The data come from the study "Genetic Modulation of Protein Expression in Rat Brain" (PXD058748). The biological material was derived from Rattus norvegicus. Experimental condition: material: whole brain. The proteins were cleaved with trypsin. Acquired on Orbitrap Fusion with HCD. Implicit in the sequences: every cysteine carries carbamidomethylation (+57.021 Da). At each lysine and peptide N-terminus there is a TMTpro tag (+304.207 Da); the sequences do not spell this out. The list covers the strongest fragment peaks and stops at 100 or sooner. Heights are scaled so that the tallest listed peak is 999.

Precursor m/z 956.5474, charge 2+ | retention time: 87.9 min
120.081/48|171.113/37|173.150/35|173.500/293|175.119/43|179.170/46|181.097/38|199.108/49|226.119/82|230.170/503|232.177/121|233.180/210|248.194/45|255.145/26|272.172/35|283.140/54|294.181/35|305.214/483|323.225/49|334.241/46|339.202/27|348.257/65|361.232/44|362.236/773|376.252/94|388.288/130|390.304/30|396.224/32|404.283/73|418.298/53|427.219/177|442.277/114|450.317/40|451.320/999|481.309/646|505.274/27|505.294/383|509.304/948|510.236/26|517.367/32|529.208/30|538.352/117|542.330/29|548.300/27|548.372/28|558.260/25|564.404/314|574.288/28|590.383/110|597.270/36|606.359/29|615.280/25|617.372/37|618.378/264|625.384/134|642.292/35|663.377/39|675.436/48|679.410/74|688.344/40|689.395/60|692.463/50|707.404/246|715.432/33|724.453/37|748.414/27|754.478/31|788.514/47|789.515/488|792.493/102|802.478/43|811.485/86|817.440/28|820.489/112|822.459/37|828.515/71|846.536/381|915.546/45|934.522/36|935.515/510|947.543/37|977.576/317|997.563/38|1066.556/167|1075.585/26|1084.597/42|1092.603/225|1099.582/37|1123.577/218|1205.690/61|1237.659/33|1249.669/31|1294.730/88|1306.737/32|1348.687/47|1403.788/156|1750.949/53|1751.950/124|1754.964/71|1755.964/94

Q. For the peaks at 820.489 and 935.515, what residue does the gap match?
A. The spacing of 115.026 matches aspartate (D), whose residue mass is 115.027.

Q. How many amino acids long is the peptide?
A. A total of 12 residues.

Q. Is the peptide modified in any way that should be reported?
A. Modifications to report: none.

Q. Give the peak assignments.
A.
- y1 +K, 451.320
- y2 +L, 564.404
- y3 +Q, 692.463
- y4 +P, 789.515
- y5 +G, 846.536
- y6 +M, 977.576
- y7 +D, 1092.603
- y8 +I, 1205.690
- y9 +T, 1306.737
- y10 +P, 1403.788
- b1 +G, 362.236
- b2 +F, 509.304
- b3 +P, 606.359
- b4 +T, 707.404
- b5 +I, 820.489
- b6 +D, 935.515
- b7 +M, 1066.556
- b8 +G, 1123.577
- b10 +PQ, 1348.687
- y3-NH3, 675.436
- y7-NH3, 1075.585
- b4-H2O, 689.395
- b5-H2O, 802.478
- a1, 334.241
- a2, 481.309
- a4, 679.410
- a5, 792.493
- parent-H2O^2, 947.543
- internal-PT-CO, 171.113
- internal-PT-H2O, 181.097
- internal-PT, 199.108
- internal-PQ, 226.119
- internal-GPQ, 283.140
- internal-PQL, 339.202
- internal-GPQL, 396.224
- internal-PTID, 427.219
- internal-PTIDM, 558.260
- internal-PTIDMG, 615.280
- imm F, 120.081
- whole tag, 305.214

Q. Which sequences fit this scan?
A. GFPTIDMGPQLK
Match probability: 99%

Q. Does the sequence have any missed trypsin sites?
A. Missed sites: 0.